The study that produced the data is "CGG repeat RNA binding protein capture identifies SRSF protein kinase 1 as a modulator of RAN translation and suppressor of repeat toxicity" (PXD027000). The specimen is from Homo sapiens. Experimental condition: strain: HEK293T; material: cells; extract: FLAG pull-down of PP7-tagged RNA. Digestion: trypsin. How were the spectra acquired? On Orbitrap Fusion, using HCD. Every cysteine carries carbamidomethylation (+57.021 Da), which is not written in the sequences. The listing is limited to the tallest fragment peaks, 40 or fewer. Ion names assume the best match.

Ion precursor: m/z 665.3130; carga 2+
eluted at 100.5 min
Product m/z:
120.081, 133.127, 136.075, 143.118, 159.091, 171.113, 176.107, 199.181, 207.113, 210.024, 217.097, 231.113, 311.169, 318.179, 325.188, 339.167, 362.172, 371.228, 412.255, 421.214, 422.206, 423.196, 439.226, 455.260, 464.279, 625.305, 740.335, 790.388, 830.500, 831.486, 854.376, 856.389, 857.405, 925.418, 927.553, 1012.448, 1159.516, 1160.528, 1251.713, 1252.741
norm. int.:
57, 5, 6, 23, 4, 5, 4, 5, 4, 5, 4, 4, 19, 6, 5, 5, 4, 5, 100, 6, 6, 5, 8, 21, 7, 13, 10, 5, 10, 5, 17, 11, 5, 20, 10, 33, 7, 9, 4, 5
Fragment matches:
y2+ +CK[+4.0251] 311.169
y3+ +Q 439.226
y4+ +W 625.305
y5+ +D 740.335
y6+ +N 854.376
y7+ +A 925.418
y8+ +S 1012.448
y9+ +F 1159.516
b2+ +GL 171.113
b3+ +F 318.179
y1-H2O+ 133.127
y3-H2O+ 421.214
y3-NH3+ 422.206
a2+ 143.118
imm(F) 120.081
imm(W) 159.091
y9+ isotope 1160.528
Best hit: GLFSANDWQCK[+4.0251] - almost certain
Modified residues: a SILAC label on K11
Molecular formula: C58H80[2H]4N16O18S
Mass error: -0.5 ppm
Source protein: Zinc finger Ran-binding domain-containing protein 2 (ZRANB2, O95218)
Position in protein: 62-72
Measured neutral mass: 1328.611 Da
Order taken from the database: G1-L2, C10-K11